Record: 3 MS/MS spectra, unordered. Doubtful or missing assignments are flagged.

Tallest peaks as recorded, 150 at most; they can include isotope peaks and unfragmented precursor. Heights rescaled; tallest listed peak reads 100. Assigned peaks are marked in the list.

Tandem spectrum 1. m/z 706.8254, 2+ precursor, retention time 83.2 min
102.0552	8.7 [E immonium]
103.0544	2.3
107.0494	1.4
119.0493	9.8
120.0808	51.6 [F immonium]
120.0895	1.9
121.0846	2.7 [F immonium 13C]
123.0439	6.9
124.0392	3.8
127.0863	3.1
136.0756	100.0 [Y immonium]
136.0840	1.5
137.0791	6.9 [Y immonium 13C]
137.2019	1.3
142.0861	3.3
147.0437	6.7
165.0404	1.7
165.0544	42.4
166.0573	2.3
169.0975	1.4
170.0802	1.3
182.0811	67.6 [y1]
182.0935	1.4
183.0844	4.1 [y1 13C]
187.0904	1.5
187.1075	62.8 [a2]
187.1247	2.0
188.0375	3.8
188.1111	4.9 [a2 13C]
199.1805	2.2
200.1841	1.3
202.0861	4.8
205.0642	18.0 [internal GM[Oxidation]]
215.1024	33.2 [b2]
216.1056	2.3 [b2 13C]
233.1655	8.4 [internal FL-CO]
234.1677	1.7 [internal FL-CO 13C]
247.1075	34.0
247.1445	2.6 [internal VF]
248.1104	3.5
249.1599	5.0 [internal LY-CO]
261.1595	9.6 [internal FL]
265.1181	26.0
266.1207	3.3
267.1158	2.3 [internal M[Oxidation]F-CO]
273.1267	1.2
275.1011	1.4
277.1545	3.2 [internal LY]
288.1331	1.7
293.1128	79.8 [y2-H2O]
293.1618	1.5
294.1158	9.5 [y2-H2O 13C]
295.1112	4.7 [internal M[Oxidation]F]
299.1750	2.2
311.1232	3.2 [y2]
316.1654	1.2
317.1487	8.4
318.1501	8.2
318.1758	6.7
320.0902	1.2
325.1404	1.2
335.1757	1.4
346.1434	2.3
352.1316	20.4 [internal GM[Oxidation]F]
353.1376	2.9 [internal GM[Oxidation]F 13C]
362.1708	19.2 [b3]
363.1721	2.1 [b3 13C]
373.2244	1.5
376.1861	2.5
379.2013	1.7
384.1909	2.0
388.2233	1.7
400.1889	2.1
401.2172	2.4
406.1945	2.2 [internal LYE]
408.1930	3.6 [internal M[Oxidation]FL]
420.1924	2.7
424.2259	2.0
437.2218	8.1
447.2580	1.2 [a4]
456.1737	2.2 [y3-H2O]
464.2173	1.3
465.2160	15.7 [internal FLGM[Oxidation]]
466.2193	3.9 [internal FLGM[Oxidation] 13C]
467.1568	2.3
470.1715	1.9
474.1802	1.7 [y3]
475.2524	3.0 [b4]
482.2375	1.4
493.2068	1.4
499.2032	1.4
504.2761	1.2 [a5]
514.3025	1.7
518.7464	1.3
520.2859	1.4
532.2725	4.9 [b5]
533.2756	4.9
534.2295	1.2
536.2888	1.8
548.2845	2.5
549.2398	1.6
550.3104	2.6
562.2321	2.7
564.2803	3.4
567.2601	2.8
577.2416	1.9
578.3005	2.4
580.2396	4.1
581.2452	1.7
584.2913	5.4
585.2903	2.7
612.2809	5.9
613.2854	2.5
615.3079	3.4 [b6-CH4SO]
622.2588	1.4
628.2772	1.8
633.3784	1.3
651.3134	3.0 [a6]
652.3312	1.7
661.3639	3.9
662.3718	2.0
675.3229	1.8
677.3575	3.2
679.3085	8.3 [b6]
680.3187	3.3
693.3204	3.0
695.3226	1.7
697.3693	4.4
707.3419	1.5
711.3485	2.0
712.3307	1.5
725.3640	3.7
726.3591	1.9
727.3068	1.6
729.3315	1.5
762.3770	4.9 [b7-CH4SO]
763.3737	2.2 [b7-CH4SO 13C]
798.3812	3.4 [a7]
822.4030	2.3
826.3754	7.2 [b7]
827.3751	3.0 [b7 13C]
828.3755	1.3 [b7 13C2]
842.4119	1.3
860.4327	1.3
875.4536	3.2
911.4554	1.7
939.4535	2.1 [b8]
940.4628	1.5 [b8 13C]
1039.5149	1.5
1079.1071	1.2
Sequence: DVFLGM[Oxidation]FLYEY
ID confidence: 0.99
PTMs: oxidation on M6
Intensity explained: 63%

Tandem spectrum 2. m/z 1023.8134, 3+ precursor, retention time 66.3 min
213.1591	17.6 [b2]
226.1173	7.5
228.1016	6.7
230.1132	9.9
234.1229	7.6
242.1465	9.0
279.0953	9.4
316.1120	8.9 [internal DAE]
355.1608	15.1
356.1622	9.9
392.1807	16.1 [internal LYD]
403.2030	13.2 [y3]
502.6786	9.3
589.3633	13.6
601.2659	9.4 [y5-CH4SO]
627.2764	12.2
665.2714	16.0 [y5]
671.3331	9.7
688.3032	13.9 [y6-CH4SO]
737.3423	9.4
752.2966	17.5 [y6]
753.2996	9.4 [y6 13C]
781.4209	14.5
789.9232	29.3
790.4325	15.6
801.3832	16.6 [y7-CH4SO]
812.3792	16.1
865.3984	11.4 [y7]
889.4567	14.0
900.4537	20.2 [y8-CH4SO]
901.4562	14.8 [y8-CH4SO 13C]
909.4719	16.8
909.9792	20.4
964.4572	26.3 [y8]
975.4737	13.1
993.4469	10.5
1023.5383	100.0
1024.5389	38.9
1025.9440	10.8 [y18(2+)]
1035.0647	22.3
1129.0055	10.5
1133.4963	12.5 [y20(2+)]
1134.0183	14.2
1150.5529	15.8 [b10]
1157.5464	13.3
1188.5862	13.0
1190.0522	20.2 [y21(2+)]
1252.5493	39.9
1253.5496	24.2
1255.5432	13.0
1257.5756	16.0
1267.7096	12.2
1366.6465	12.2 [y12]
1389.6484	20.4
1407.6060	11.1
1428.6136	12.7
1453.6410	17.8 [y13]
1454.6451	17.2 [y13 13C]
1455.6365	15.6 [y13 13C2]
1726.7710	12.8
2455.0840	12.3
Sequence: VLYDAELSQMQ[Deamidated]THVSDTSVVLSM[Oxidation]DNNR
ID confidence: 0.60
Next best: VLYDAELSQ[Deamidated]MQTHVSDTSVVLSM[Oxidation]DNNR - 0.20
Too few site-determining ions to place the modification firmly.

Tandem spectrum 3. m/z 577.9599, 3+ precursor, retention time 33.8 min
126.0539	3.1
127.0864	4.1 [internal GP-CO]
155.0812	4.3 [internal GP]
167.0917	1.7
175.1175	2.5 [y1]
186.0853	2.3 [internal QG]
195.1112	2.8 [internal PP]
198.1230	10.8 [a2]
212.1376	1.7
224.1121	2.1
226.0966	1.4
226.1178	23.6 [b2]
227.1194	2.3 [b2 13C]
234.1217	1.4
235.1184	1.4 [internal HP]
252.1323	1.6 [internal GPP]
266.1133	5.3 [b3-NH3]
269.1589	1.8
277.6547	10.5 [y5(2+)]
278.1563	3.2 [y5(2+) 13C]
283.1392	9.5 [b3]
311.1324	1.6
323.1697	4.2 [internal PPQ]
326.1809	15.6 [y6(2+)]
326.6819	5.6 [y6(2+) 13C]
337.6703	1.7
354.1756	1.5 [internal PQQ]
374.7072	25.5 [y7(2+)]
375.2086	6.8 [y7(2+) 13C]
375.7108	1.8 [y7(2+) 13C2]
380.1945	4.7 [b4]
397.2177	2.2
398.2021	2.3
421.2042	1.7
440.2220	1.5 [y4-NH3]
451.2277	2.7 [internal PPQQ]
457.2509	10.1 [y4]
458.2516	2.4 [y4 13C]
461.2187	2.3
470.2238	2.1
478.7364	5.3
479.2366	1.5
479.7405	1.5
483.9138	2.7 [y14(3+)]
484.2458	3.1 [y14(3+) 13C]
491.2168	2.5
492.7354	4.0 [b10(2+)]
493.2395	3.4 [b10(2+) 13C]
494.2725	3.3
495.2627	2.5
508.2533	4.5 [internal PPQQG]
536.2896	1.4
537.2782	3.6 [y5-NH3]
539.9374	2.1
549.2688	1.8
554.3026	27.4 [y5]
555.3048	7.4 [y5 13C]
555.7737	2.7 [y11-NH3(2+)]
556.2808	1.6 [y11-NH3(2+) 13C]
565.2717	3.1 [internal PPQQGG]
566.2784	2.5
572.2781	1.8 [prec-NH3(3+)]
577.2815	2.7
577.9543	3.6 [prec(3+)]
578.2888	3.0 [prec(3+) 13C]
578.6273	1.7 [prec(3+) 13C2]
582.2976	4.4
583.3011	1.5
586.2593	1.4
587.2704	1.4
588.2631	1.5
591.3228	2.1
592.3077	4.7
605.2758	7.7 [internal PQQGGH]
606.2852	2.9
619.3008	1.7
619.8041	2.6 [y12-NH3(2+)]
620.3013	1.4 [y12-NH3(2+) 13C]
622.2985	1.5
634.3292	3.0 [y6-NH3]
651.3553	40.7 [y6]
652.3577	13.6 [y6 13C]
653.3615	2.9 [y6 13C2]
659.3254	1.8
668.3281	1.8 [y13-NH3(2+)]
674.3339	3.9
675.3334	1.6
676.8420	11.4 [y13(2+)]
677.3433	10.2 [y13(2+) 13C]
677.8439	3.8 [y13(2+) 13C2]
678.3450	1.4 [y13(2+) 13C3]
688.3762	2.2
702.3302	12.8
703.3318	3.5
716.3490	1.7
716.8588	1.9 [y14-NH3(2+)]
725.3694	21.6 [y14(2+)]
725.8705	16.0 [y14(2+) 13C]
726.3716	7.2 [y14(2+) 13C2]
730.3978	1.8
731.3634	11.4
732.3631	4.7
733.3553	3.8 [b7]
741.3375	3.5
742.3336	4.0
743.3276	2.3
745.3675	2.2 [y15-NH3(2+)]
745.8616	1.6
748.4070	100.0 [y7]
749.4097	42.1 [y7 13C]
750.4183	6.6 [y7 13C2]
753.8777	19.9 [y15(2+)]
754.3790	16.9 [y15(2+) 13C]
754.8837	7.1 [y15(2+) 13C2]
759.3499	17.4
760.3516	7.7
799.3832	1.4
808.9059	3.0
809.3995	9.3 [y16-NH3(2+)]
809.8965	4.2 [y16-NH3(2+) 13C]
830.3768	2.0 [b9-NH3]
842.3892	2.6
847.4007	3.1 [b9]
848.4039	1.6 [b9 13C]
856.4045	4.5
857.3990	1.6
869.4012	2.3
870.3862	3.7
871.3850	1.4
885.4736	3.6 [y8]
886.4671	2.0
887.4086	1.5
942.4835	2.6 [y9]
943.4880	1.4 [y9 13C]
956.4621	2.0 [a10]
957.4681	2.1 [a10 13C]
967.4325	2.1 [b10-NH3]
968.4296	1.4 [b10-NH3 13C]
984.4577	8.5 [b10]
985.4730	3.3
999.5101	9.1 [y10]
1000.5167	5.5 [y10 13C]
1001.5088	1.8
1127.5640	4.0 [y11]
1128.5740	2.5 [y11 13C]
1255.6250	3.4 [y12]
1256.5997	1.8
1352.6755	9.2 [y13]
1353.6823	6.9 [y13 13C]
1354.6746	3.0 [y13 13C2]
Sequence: PQGPPQQGGHPPPPQGR
ID confidence: 0.90
PTMs: none
Intensity explained: 78%

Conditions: Sample organism: Homo sapiens. Saliva from people presenting with symptoms suggestive of tuberculosis was profiled by label-free shotgun proteomics to find candidate diagnostic protein biomarkers. Eleven confirmed TB cases were age-matched with eleven patients with other respiratory diseases, and pooled TB and non-TB samples were also run. Salivary proteins methanol/chloroform precipitated, FASP trypsin digestion, C18 desalting; nanoLC C18 (60 min 6-40% acetonitrile gradient) on Q Exactive Orbitrap, top-10 data-dependent acquisition, positive mode. enzyme=trypsin. These are HCD spectra acquired on Q Exactive.